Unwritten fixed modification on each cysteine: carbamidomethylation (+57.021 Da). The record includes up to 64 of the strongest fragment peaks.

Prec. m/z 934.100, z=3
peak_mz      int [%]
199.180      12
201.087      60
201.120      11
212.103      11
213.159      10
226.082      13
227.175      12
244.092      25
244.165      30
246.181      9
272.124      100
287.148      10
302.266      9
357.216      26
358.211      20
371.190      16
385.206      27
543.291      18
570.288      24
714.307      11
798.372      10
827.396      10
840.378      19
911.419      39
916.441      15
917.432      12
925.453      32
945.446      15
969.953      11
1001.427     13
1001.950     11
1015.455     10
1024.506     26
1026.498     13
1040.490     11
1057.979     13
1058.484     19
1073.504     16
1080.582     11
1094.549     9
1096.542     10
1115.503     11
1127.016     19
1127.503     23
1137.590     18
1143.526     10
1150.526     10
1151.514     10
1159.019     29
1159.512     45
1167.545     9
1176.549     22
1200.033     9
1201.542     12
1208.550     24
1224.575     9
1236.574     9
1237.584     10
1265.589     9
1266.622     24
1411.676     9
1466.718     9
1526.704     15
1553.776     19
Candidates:
- AEAIVSDLGENAFM(ox)LQQFNNPDNPK, carrying a sodium ion in place of a proton (+21.982 Da) at an undetermined site: 0.90
Protein match: Cysteine synthase (CYS, D7G5F6); Taxon: Ectocarpus siliculosus
Annotation:
201.087  b2
244.165  y2
272.124  b3
357.216  a4
358.211  y3
385.206  b4
570.288  y5
798.372  y7
945.446  y8
1001.427  y17^2
1057.979  y18^2
1058.484  y18^2 M+1
1073.504  y9
1115.503  y19^2
1127.016  y20-CH4SO^2
1159.019  y20^2
1159.512  y20^2 M+1
1176.549  y21-CH4SO^2
1200.033  y21-NH3^2
1201.542  y10
1208.550  y21^2

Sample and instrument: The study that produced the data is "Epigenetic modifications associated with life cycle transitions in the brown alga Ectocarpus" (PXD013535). Biological source: Ectocarpus siliculosus. Sample details: strain: Ec32; material: histones from isolated nuclei; extract: acid-extracted histones, SDS-PAGE gel band, protease digest. The peptides come from proteins digested with trypsin. Setup: Q Exactive HF-X, HCD.